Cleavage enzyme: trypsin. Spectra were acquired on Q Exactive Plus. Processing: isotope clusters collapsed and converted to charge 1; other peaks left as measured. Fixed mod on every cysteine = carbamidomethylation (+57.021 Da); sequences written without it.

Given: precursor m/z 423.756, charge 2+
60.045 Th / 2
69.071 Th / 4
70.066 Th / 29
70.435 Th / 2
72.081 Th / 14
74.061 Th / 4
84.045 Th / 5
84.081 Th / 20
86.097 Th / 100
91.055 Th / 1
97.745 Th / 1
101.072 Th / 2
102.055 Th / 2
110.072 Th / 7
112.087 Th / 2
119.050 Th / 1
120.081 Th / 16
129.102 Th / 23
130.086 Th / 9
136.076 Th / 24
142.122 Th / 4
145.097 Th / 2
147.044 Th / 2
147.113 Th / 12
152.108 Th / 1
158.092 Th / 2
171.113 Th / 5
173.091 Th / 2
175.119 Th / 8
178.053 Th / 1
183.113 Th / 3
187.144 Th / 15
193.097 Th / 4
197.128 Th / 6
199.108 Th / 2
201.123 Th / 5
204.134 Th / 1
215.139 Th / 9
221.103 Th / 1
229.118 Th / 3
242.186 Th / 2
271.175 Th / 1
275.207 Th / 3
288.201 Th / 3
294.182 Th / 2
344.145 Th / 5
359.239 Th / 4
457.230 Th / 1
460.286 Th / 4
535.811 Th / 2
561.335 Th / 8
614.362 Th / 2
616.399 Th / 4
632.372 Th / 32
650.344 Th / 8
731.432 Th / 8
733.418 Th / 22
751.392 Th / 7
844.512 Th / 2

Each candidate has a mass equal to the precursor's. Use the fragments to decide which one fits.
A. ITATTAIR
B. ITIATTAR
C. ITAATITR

(A)
Matching the b and y ions to the spectrum gives 8 for A, 4 for B and 5 for C.

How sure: very high, 99%
Peak assignments: 175.12 is y1, 288.20 is y2, 359.24 is y3, 460.29 is y4, 561.34 is y5, 632.37 is y6, 733.42 is y7, 215.14 is b2, 158.09 is y1-17, 271.18 is y2-17, 614.36 is y6-18, 197.13 is b2-18, 187.14 is a2, 145.10 is internal-TA-28, 173.09 is internal-TA, 74.06 is T immonium, 86.10 is L/I immonium, 112.09 is R-17 immonium